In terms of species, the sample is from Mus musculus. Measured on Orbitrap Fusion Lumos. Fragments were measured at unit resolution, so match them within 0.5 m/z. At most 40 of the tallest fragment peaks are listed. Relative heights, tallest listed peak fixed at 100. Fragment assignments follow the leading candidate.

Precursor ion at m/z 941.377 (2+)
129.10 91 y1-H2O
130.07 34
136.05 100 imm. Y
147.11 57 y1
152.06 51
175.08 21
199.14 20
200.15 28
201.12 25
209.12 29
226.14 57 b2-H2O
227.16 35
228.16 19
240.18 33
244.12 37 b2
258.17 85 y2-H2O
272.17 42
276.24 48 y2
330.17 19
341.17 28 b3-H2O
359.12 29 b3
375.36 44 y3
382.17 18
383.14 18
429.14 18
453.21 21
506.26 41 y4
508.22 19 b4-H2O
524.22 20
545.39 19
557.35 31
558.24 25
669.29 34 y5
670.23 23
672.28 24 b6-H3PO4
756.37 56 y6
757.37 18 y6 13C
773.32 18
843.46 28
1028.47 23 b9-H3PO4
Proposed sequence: DKDS[+79.9663]EDEQVSYMVEK (98%)
Calculated monoisotopic mass: 1880.7387 Da
Explained intensity: 57%
Neutral mass: 1880.739 Da
Residues the ladder does not order: D1-K2, S4-V9